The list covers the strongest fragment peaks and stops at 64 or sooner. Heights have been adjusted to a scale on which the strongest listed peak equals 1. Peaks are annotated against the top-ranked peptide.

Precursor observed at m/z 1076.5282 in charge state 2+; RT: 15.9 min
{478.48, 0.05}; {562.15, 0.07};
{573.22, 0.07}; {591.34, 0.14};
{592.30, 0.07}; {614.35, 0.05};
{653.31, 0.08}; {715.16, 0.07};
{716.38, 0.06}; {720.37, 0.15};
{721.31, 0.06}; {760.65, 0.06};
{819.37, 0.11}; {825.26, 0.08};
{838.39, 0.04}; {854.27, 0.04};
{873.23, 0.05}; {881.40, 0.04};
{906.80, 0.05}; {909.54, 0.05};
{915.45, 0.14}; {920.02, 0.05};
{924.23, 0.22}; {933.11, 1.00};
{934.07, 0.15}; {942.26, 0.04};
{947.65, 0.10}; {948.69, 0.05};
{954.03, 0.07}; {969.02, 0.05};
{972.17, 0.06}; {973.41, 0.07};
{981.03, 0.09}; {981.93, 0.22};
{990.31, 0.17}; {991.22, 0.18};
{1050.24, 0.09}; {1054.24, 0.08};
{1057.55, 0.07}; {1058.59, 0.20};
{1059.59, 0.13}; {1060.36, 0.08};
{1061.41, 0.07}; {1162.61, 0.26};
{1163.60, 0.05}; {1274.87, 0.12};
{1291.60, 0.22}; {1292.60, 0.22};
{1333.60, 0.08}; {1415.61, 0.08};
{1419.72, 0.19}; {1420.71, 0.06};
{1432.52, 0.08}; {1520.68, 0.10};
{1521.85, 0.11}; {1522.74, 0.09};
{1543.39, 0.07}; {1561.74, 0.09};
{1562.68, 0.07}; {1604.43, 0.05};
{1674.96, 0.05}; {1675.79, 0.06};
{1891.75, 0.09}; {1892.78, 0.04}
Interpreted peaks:
591.34  y5
720.37  y6 +E
819.37  y7 +V
947.65  y8 +K
1162.61  y10 +SQ
1291.60  y11 +E
1419.72  y12 +K
1520.68  y13 +T
933.11  y16^2+ +SQE
1333.60  b12
1561.74  b14 +VE
1674.96  b15 +L
1057.55  y9-H2O
1058.59  y9-NH3
614.35  b6-H2O
715.16  b7-H2O
973.41  b9-NH3
1415.61  b13-NH3
990.31  b9 or y17^2+
721.31  y6 13C
948.69  y8 13C
1059.59  y9-NH3 13C
1163.60  y10 13C
1292.60  y11 13C
1420.71  y12 13C
1521.85  y13 13C
1562.68  b14 13C
1675.79  b15 13C
Match: TADSQETKESQKVELSESR, very high, 99%
Modifications: none
Chemical formula: C86H146N26O38
Error: +5.9 ppm
Explained intensity: 58%
Backbone bonds with an ion: 10 of 18
Neutral mass: 2151.042 Da
Stretches of unproven order: T1-D3, S4-E6, S10-Q11, S16-R19

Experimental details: Sampled organism(s): Homo sapiens. Sample details: material: cultured cells; health: colorectal cancer; mixed cell lines: SW480 (non-metastatic) and SW620 (metastatic). Proteins were subjected to digestion with trypsin. For these measurements the instrument was LTQ Orbitrap Velos. Low-resolution MS/MS; allow 0.5 m/z on fragment masses.